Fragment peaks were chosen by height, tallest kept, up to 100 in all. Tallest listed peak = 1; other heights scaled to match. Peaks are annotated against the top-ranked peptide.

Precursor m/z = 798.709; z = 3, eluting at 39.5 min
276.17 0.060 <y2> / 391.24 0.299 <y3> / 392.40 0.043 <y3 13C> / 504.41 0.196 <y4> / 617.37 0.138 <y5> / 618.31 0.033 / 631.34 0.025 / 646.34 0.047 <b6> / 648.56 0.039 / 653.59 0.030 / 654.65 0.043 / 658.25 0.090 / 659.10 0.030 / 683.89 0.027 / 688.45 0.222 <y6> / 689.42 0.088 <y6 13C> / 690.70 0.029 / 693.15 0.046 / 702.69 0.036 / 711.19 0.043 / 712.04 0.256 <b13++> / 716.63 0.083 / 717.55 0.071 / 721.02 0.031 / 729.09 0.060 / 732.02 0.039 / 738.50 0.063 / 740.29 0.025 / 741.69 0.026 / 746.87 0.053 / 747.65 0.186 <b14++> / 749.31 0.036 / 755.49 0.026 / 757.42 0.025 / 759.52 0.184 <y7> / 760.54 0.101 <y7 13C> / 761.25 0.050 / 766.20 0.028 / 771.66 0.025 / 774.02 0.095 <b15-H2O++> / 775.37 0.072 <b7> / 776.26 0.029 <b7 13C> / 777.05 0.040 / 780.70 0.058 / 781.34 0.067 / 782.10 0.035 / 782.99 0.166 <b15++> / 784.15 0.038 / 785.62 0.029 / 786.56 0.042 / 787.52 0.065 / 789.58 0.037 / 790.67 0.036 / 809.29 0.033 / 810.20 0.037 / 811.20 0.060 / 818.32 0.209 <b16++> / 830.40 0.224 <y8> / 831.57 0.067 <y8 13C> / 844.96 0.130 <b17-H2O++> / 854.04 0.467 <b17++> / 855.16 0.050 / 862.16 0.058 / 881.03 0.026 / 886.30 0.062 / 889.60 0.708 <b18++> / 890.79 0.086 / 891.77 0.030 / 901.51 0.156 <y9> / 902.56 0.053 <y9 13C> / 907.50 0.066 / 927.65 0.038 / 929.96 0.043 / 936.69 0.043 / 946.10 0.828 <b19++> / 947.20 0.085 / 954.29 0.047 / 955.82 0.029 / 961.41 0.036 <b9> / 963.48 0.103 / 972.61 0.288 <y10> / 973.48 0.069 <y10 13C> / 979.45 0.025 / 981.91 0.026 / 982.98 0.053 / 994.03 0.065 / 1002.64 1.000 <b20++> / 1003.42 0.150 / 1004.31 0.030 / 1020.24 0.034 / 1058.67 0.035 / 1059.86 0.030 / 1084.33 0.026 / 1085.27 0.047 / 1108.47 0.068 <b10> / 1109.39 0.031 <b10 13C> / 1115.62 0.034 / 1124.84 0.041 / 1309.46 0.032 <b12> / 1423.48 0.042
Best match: EDWGTGEN[+0.9840]AFSNIAAAAALLDEK (high)
Modified residues: deamidation on N8 | Calculated monoisotopic mass: 2393.1023 Da | Explained intensity: 68% | Backbone bonds with an ion: 14 of 22 | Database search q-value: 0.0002 | Measured neutral mass: 2393.105 Da | Residues whose order the peaks leave open: E1-G6, N8-A9, S11-N12, E22-K23

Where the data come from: The sample derives from Eubacterium limosum. Recorded for this sample: strain: ATCC 8486; genome: CP019962.1; material: cells; treatment: gamma-butyrobetaine as growth substrate; dose: 50 mM; medium: defined anaerobic low salt medium. Peptides were generated by digestion with trypsin. The data come from Orbitrap Fusion. Fragment m/z values are accurate only to about 0.5.